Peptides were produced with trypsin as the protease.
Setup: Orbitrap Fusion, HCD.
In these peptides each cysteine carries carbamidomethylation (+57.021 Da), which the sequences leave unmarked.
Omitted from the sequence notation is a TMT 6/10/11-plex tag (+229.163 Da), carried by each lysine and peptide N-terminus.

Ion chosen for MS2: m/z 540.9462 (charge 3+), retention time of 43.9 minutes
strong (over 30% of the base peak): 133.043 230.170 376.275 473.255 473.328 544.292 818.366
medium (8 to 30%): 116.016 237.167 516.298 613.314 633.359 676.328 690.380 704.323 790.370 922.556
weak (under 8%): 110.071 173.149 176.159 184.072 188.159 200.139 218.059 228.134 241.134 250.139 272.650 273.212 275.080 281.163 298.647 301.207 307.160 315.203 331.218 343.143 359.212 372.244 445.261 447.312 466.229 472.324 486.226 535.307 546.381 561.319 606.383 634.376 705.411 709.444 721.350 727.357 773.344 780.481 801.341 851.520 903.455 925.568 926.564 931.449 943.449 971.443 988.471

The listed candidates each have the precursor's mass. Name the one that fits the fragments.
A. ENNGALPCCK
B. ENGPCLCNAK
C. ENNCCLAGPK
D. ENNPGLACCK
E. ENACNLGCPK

Answer: E, ENACNLGCPK. Counting the matched b and y ions gives 3 for A, 4 for B, 5 for C, 3 for D and 12 for E.

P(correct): 0.99
Identified fragments: 133.043 [Imm-C(cam)], 200.139 [internal NL-28], 218.059 [internal GC], 228.134 [internal NL], 230.170 [cleaved tag], 237.167 [y2(2+)], 275.080 [internal CN], 331.218 [a1], 359.212 [b1], 376.275 [y1], 445.261 [a2], 473.255 [b2], 473.328 [y2], 516.298 [a3], 544.292 [b3], 633.359 [y3], 676.328 [a4], 690.380 [y4], 704.323 [b4], 790.370 [a5], 801.341 [b5-17], 818.366 [b5], 903.455 [a6], 931.449 [b6], 971.443 [b7-17], 988.471 [b7]